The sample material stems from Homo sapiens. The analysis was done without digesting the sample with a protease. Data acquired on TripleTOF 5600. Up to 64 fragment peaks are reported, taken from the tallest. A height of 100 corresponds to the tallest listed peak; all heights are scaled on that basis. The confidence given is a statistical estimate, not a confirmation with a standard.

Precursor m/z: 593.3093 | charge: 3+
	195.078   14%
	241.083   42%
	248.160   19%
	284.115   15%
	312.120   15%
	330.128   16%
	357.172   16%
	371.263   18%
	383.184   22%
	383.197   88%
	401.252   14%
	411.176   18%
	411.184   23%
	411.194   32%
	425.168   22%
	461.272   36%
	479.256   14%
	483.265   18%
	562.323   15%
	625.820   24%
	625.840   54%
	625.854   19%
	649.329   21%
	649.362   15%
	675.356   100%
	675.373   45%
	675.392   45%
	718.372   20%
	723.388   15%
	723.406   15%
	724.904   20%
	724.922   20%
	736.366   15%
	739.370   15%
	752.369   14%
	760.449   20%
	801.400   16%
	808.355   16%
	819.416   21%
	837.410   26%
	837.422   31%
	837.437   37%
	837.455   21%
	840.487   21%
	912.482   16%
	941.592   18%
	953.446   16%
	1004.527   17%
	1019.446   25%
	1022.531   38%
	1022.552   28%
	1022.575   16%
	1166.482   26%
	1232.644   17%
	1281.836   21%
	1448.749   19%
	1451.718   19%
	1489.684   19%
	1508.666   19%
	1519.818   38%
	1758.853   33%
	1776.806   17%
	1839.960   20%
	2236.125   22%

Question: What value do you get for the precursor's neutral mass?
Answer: Applying (m/z − 1.00728) × 3 yields 1776.906 Da.

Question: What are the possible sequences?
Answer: EEAVVDLGKTSSTVNTK (prob. 99%)

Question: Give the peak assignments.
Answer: 248.160 y2 +TK, 461.272 y4 +VN, 562.323 y5 +T, 649.362 y6 +S, 736.366 y7 +S, 837.437 y8 +T, 483.265 y9²⁺ +K, 1022.552 y10 +G, 625.840 y12²⁺ +DL, 675.373 y13²⁺ +V, 1448.749 y14 +V, 724.904 y14²⁺, 1519.818 y15 +A, 760.449 y15²⁺, 330.128 b3 +EEA, 718.372 y7-H2O, 819.416 y8-H2O, 1004.527 y10-H2O, 1232.644 y12-H2O, 241.083 b2-H2O, 312.120 b3-H2O, 411.184 b4-H2O

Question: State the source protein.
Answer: Sodium bicarbonate cotransporter 3 (SLC4A7, Q9Y6M7), residues 15 to 31.